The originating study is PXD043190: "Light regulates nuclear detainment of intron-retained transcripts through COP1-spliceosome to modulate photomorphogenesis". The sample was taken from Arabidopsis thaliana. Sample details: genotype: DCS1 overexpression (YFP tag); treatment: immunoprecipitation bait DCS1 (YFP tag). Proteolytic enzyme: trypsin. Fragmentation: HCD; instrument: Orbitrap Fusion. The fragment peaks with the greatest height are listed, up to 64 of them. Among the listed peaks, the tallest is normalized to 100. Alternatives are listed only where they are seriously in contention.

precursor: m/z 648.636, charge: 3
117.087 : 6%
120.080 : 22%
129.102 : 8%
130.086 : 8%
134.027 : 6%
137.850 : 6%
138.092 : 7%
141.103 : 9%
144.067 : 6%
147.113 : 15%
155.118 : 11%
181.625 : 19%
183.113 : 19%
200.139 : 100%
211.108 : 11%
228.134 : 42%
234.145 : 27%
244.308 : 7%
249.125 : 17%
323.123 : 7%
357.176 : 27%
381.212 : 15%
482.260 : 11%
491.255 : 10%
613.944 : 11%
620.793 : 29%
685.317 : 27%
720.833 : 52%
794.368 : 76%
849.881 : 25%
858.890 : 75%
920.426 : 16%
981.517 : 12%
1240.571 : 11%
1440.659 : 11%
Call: NLEFAEGSDDREVTFSK, firm, 99%
Modifications: none | Theoretical neutral mass: 1942.8908 Da | Intensity explained: 82% | Bonds covered: 10 of 16 | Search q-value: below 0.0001 | Order taken from the database: N1-L2, G7-D9, D10-V13
Peaks accounted for:
| m/z | ion |
|---|---|
| 147.11 | y1 |
| 234.15 | y2 |
| 381.21 | y3 |
| 482.26 | y4 |
| 491.26 | y8²⁺ |
| 1240.57 | y11 |
| 620.79 | y11²⁺ |
| 685.32 | y12²⁺ |
| 1440.66 | y13 |
| 720.83 | y13²⁺ |
| 794.37 | y14²⁺ |
| 858.89 | y15²⁺ |
| 228.13 | b2 |
| 357.18 | b3 |
| 129.10 | y1-H2O |
| 130.09 | y1-NH3 |
| 849.88 | y15-H2O²⁺ |
| 211.11 | b2-NH3 |
| 200.14 | a2 |
| 249.13 | internal TF |
| 120.08 | imm F |